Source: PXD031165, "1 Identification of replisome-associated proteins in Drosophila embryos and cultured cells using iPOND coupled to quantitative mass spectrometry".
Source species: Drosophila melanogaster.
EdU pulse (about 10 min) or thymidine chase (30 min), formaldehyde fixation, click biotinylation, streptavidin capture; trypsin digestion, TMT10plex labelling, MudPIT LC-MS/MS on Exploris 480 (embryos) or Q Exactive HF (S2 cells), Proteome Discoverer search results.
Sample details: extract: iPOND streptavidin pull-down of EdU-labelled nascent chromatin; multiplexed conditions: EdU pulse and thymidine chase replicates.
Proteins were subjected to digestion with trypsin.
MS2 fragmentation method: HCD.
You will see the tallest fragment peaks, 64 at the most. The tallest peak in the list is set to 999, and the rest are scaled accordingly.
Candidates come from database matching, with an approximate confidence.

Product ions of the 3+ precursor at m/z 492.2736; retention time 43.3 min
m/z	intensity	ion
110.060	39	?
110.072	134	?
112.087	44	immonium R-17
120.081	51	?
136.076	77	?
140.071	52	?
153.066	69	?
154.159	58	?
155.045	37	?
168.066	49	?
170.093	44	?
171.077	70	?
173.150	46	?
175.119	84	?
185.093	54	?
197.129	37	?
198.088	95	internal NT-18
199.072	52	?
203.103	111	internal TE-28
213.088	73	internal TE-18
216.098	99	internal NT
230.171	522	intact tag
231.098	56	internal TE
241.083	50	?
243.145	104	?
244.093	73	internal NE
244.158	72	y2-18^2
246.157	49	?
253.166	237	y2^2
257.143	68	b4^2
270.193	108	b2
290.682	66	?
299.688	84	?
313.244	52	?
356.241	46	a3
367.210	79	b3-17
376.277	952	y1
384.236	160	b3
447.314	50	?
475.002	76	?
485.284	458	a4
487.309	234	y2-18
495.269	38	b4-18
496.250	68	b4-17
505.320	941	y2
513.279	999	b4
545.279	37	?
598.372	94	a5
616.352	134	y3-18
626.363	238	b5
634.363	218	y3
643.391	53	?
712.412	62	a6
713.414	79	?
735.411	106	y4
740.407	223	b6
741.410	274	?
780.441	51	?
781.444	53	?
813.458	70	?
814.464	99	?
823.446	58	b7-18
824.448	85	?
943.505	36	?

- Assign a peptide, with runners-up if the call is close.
  1. LRNEINTEEK[TMT6plex] [high, 99%]